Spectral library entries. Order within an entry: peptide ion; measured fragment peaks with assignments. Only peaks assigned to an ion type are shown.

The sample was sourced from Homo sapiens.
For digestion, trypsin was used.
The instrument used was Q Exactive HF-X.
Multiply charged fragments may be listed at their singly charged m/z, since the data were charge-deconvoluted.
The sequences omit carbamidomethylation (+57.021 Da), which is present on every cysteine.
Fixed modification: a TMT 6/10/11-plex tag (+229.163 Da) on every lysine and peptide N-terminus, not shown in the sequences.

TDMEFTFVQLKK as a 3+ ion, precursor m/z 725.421
101.071, 3 = imm. Q
102.055, 4 = imm. E
120.081, 27 = imm. F
230.170, 50 = tag ion
303.223, 3 = a1
331.218, 7 = b1
376.276, 20 = y1
446.245, 20 = b2
577.286, 5 = b3
678.332, 2 = a4
706.329, 15 = b4
733.534, 8 = y2
846.619, 10 = y3
853.397, 8 = b5
936.435, 9 = b6-H2O
954.444, 9 = b6
957.658, 2 = y4-NH3
974.677, 14 = y4
1073.747, 8 = y5
1083.501, 3 = b7-H2O
1101.514, 7 = b7
1200.581, 6 = b8
1220.814, 5 = y6
1321.862, 5 = y7
1328.640, 4 = b9
1468.927, 6 = y8
1729.014, 3 = y10
2174.256, 100 = p
Estimated confidence: 0.99

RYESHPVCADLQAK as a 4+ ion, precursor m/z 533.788
101.071, 9 = imm. Q
110.071, 79 = imm. H
133.043, 8 = imm. C(cam)
230.170, 100 = tag ion
347.102, 11 = int. CAD
376.276, 76 = y1
430.286, 18 = y2-NH3
447.313, 64 = y2
558.345, 11 = y3-NH3
575.371, 13 = y3
765.409, 9 = b4
874.473, 51 = a5
902.468, 68 = b5
999.520, 12 = b6
1070.594, 44 = a7
1098.588, 13 = b7
1444.683, 8 = b10
Estimated confidence: 0.99